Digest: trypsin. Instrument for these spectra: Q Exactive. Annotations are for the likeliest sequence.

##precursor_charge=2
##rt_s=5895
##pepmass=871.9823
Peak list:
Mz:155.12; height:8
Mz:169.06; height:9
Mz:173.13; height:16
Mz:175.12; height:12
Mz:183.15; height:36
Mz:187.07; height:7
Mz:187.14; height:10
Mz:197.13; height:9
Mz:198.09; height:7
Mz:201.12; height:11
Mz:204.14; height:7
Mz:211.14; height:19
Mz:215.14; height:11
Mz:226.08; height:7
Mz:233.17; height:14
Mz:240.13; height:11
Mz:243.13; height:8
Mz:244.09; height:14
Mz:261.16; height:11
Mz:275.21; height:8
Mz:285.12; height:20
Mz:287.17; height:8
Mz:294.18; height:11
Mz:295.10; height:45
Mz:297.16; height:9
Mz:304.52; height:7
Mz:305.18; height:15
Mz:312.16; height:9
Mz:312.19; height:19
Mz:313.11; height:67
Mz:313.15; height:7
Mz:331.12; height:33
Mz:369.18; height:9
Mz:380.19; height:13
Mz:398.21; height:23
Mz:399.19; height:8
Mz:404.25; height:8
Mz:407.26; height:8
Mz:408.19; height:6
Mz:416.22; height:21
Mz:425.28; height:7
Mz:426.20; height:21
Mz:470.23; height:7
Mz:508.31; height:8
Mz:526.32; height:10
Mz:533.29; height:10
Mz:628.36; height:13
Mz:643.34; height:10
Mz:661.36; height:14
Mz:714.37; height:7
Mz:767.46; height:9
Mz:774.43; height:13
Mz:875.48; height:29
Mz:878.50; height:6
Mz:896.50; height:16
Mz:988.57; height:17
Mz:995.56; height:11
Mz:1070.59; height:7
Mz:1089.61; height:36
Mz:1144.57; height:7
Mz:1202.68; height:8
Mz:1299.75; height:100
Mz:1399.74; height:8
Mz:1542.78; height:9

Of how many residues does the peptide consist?
A total of 17 residues.

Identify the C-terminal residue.
Lysine (K)

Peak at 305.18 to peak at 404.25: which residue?
The spacing comes out at 99.07. That corresponds to valine (V), residue mass 99.07.

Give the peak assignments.
204.14 (y2), 305.18 (y3), 404.25 (y4), 533.29 (y5), 661.36 (y6), 774.43 (y7), 875.48 (y8), 988.57 (y9), 1089.61 (y10), 1202.68 (y11), 1299.75 (y12), 187.07 (b2), 244.09 (b3), 331.12 (b4), 287.17 (y3-H2O), 643.34 (y6-H2O), 169.06 (b2-H2O), 226.08 (b3-H2O), 313.11 (b4-H2O), 426.20 (b5-H2O), 173.13 (internal SI-CO), 183.15 (internal IP-CO), 187.14 (internal IT-CO), 197.13 (internal IT-H2O), 201.12 (internal SI), 211.14 (internal IP), 215.14 (internal IT), 294.18 (internal PIT-H2O), 312.19 (internal PIT), 425.28 (internal IPIT), 526.32 (internal PITIT)

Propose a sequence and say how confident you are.
EGGSIPITITLQEVTGK (very high, 99%)

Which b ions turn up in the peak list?
b2, b3 and b4.

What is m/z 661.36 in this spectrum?
mz=661.36; ion=y6; description=the last 6 residues (QEVTGK), charge 1+

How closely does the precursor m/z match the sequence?
Since the calculated m/z is 871.9804, the error works out to +2.2 ppm.